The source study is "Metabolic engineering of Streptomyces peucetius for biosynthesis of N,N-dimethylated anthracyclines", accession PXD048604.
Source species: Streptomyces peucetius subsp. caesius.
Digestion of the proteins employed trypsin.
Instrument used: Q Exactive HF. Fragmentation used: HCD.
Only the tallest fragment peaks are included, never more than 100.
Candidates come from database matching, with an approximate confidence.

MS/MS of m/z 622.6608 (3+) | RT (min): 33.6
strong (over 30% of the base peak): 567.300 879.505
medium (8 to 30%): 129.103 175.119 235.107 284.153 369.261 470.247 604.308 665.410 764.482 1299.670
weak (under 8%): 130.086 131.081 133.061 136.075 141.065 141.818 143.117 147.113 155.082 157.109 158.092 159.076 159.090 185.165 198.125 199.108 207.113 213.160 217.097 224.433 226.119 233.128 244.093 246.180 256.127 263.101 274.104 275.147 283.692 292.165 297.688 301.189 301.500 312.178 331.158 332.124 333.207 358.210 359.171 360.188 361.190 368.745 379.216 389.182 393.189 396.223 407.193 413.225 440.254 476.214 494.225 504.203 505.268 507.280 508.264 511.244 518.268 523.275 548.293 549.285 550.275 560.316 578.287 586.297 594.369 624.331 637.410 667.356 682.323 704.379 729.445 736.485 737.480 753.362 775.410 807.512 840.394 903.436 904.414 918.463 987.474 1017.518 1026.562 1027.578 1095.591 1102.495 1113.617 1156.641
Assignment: VLRPQAVDFSADPGTHR (prob. 99%)
Modifications: none
Precursor mass error: +3.3 ppm
Bond coverage: 14 of 16
Order taken from the database: V1-L2, P4-Q5
Assigned peaks: 567.300 is y5 | 879.505 is b8 | 284.153 is y5++ | 175.119 is y1 | 665.410 is b6 | 470.247 is y4 | 235.107 is internal-FS | 764.482 is b7 | 1299.670 is b12 | 369.261 is b3 | 185.165 is a2 | 226.119 is internal-PQ | 550.275 is y5-NH3 | 637.410 is a6 | 736.485 is a7 | 682.323 is y6 | 594.369 is b5 | 840.394 is y8 | 1026.562 is b9 | 333.207 is b6++ | 217.097 is internal-FS-H2O | 159.076 is internal-SA | 505.268 is b9-NH3++ | 396.223 is internal-PQAV | 275.147 is y5-H2O++ | 440.254 is b8++ | 753.362 is y7 | 413.225 is y3 | 1095.591 is b10-H2O | 274.104 is internal-SAD | 549.285 is y5-H2O | 198.125 is internal-PQ-CO | 158.092 is y1-NH3 | 263.101 is internal-DF | 1102.495 is y10 | 1113.617 is b10 | 312.178 is y2 | 155.082 is internal-PG | 207.113 is y3++ | 213.160 is b2 | 987.474 is y9 | 548.293 is b10-H2O++ | 297.688 is b5++ | 157.109 is y1-H2O | 141.065 is internal-SA-H2O | 131.081 is internal-SA-CO | 393.189 is internal-PGTH | 256.127 is internal-PGT